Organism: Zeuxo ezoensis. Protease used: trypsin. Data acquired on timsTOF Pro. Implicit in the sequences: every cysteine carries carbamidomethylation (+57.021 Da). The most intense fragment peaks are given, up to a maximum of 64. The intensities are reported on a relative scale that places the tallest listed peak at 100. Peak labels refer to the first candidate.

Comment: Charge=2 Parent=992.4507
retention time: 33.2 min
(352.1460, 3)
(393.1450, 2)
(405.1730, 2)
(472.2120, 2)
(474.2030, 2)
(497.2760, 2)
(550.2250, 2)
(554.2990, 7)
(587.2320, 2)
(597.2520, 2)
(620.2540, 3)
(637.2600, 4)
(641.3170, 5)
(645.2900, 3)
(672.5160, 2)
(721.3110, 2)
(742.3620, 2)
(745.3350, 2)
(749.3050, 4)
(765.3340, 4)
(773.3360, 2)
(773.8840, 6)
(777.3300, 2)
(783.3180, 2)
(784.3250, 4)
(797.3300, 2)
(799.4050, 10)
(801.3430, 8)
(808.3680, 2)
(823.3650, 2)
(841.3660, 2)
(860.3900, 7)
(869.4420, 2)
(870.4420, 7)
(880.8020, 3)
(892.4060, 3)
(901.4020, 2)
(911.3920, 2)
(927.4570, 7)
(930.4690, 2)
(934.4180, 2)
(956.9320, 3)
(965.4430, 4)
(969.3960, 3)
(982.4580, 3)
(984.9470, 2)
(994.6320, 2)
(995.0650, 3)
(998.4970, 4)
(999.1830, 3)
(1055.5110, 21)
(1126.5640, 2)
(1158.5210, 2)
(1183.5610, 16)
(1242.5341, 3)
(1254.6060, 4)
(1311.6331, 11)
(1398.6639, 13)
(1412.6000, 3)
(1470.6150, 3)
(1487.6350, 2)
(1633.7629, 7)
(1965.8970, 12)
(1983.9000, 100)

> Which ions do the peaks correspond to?
ion	m/z
b3	352.15
y5	497.28
y6	554.30
b8-H2O	783.32
y9	799.41
b8	801.34
y20-NH3²⁺	808.37
y21²⁺	860.39
y10	870.44
b10-H2O	911.39
y11	927.46
y12	998.50
y13	1055.51
y14	1126.56
y15	1183.56
b15	1242.53
y16	1254.61
y17	1311.63
y18	1398.66
b17-H2O	1412.60
b18	1487.64
p	1983.90

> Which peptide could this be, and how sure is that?
#1 YTSSFSGAGAGAGAGTSGPAGPR - confident

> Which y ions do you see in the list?
y5, y6, y9, y10, y11, y12, y13, y14, y15, y16, y17, y18 and y21.